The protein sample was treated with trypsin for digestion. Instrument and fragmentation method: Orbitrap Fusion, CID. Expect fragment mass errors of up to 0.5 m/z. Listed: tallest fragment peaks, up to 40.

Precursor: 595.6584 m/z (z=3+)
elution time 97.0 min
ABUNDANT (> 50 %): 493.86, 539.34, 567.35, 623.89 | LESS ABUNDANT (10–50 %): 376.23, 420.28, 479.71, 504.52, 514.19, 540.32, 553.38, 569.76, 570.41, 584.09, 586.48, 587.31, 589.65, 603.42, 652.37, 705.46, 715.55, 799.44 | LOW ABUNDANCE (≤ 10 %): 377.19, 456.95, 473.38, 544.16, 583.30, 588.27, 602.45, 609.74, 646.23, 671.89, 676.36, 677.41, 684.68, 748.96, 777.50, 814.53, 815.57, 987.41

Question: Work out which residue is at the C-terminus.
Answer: The residue is lysine (K).

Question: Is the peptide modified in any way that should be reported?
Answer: Yes. Present: a TMT 6/10/11-plex tag on the N-terminus and a TMT 6/10/11-plex tag on K10.

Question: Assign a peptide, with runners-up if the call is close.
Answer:
1) [+229.1629]-EVHEDFFLYK[+229.1629], probability 0.99

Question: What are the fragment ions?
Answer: 376.23 = y1; 377.19 = y1 isotope; 420.28 = b5^2+; 493.86 = b6^2+; 539.34 = y2; 540.32 = y2 isotope; 567.35 = a3 or b7^2+; 589.65 = precursor-H2O^3+; 623.89 = b8^2+; 652.37 = y3; 799.44 = y4

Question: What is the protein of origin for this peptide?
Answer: Tubulointerstitial nephritis antigen-like (TINAGL1, Q9GZM7), residues 368 to 377.

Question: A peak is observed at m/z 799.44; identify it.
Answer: m/z 799.44, ion y4, the last 4 residues (FLYK), charge 1+.